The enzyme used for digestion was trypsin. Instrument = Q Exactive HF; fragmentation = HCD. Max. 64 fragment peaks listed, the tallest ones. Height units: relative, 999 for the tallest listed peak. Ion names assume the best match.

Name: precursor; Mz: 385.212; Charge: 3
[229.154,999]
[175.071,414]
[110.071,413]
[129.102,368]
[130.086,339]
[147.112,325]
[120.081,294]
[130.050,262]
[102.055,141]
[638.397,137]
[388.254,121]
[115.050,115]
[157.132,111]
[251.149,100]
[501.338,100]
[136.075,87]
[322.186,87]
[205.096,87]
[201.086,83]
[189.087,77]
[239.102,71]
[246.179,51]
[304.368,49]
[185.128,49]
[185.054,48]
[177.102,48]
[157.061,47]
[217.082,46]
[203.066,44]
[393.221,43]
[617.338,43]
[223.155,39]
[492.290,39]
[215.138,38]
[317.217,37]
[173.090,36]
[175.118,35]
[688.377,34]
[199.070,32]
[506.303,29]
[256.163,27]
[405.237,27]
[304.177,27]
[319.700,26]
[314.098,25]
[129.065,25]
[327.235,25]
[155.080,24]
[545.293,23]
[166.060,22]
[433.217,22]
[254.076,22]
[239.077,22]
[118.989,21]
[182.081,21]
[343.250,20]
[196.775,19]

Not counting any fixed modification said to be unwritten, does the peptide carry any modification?
None.

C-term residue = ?
Lysine, written K.

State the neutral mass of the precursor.
Mass (neutral) 1152.614 Da, computed as (m/z − 1.00728) × 3.

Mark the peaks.
147.112 -> y1 | 246.179 -> y2 | 317.217 -> y3 | 388.254 -> y4 | 501.338 -> y5 | 638.397 -> y6 | 319.700 -> y6^2+ | 203.066 -> b2 | 129.102 -> y1-H2O | 130.086 -> y1-NH3 | 229.154 -> y2-NH3 | 185.054 -> b2-H2O | 314.098 -> b3-H2O | 175.071 -> a2 | 157.132 -> AI-CO internal | 173.090 -> EA-CO internal | 185.128 -> AI internal | 189.087 -> SE-CO internal | 199.070 -> SE-H2O internal | 201.086 -> EA internal | 217.082 -> SE internal | 223.155 -> IH-CO internal | 251.149 -> IH internal | 256.163 -> LAA internal | 322.186 -> AIH internal | 393.221 -> HLAA internal | 102.055 -> imm(E) | 110.071 -> imm(H)

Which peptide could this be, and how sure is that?
DSEAIHLAAVK (confidence 99%)

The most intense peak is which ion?
The ion y2-NH3 accounts for m/z 229.154: the last 2 residues (VK), charge 1+ after loss of ammonia.